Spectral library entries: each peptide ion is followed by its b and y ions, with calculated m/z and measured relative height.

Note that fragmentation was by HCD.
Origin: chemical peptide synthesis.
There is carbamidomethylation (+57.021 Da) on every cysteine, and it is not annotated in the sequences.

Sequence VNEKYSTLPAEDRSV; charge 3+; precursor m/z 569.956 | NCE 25
[
214.119 <20> (b2)
387.193 <1000> (y7^2)
411.703 <20> (b7^2)
443.735 <30> (y8^2)
468.245 <20> (b8^2)
476.246 <20> (y4)
605.289 <70> (y5)
676.326 <90> (y6)
747.875 <20> (y13^2)
773.379 <440> (y7)
804.897 <20> (y14^2)
822.399 <110> (b7)
935.483 <150> (b8)
]

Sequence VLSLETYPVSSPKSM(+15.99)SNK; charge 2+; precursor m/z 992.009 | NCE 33
[
213.160 <130> (b2)
261.156 <20> (y2)
300.192 <200> (b3)
348.188 <10> (y3)
413.276 <30> (b4)
495.223 <20> (y4)
542.318 <60> (b5)
582.255 <80> (y5)
589.298 <130> (y11^2)
643.366 <70> (b6)
670.829 <40> (y12^2)
721.353 <40> (y13^2)
785.875 <20> (y14^2)
806.429 <40> (b7)
807.403 <230> (y7)
842.417 <40> (y15^2)
885.933 <60> (y16^2)
894.435 <110> (y8)
942.475 <20> (y17^2)
981.467 <180> (y9)
1080.535 <50> (y10)
1177.588 <1000> (y11)
1340.651 <140> (y12)
1441.699 <130> (y13)
1570.742 <40> (y14)
]

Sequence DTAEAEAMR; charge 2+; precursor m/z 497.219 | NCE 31
[
175.119 <270> (y1)
217.082 <360> (b2)
288.119 <90> (b3)
306.159 <70> (y2)
377.197 <230> (y3)
389.182 <20> (y7^2)
417.162 <70> (b4)
506.239 <340> (y4)
577.276 <1000> (y5)
706.319 <790> (y6)
777.356 <940> (y7)
]

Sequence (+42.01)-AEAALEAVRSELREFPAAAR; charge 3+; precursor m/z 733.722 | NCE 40
[
175.119 <670> (y1)
243.098 <880> (b2)
246.156 <40> (y2)
314.135 <1000> (b3)
317.193 <30> (y3)
385.172 <450> (b4)
388.230 <30> (y4)
459.251 <40> (y8^2)
485.283 <370> (y5)
498.256 <100> (b5)
515.793 <970> (y9^2)
623.831 <110> (y11^2)
627.298 <40> (b6)
632.352 <270> (y6)
698.336 <20> (b7)
701.881 <30> (y12^2)
719.886 <80> (b13^2)
761.394 <200> (y7)
784.407 <50> (b14^2)
786.934 <70> (y14^2)
851.455 <70> (y15^2)
857.942 <30> (b15^2)
907.997 <80> (y16^2)
941.987 <100> (b17^2)
943.516 <100> (y17^2)
953.505 <50> (b9)
977.505 <110> (b18^2)
979.034 <30> (y18^2)
1013.024 <80> (b19^2)
1040.537 <30> (b10)
1169.580 <200> (b11)
]

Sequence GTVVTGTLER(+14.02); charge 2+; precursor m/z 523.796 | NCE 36
[
159.076 <90> (b2)
189.135 <220> (y1)
258.145 <130> (b3)
318.177 <30> (y2)
357.213 <30> (b4)
431.261 <40> (y3)
495.285 <30> (y9^2)
532.309 <80> (y4)
589.330 <520> (y5)
616.330 <20> (b7)
690.378 <1000> (y6)
789.446 <490> (y7)
888.515 <80> (y8)
]

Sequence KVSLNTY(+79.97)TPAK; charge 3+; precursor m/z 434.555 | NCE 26
[
147.113 <310> (y1)
158.105 <30> (y3^2)
208.629 <80> (y4^2)
218.150 <170> (y2)
228.171 <90> (b2)
315.203 <1000> (y3)
380.667 <170> (y6^2)
416.250 <610> (y4)
428.287 <300> (b4)
542.330 <210> (b5)
643.377 <100> (b6)
659.280 <490> (y5)
760.328 <340> (y6)
]

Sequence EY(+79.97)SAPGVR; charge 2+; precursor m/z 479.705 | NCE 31
[
175.119 <80> (y1)
214.634 <40> (y4^2)
274.187 <10> (y2)
331.209 <120> (y3)
373.080 <30> (b2)
428.262 <1000> (y4)
460.112 <10> (b3)
499.299 <140> (y5)
586.331 <310> (y6)
829.360 <40> (y7)
]

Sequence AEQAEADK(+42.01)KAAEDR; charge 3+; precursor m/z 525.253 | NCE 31
[
175.119 <140> (y1)
201.087 <450> (b2)
290.146 <170> (y2)
329.146 <170> (b3)
345.182 <50> (y6^2)
400.183 <40> (b4)
419.188 <90> (y3)
430.235 <470> (y7^2)
487.749 <210> (y8^2)
490.226 <190> (y4)
523.267 <490> (y9^2)
529.225 <10> (b5)
561.263 <410> (y5)
587.789 <420> (y10^2)
623.307 <1000> (y11^2)
687.336 <490> (y12^2)
689.358 <180> (y6)
751.858 <50> (y13^2)
859.463 <90> (y7)
974.490 <60> (y8)
1045.527 <70> (y9)
1174.570 <40> (y10)
]

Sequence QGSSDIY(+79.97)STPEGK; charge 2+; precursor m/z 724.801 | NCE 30
[
147.113 <40> (y1)
186.087 <110> (b2)
204.134 <330> (y2)
273.119 <60> (b3)
333.177 <60> (y3)
360.151 <20> (b4)
430.230 <1000> (y4)
475.178 <40> (b5)
487.715 <100> (y8^2)
531.277 <160> (y5)
545.229 <40> (y9^2)
588.262 <10> (b6)
588.745 <20> (y10^2)
618.309 <300> (y6)
632.261 <20> (y11^2)
831.292 <10> (b7)
861.339 <650> (y7)
974.423 <240> (y8)
1019.372 <10> (b9)
1089.450 <150> (y9)
1176.482 <100> (y10)
1245.467 <10> (b11)
1263.514 <70> (y11)
1302.489 <10> (b12)
1320.536 <40> (y12)
]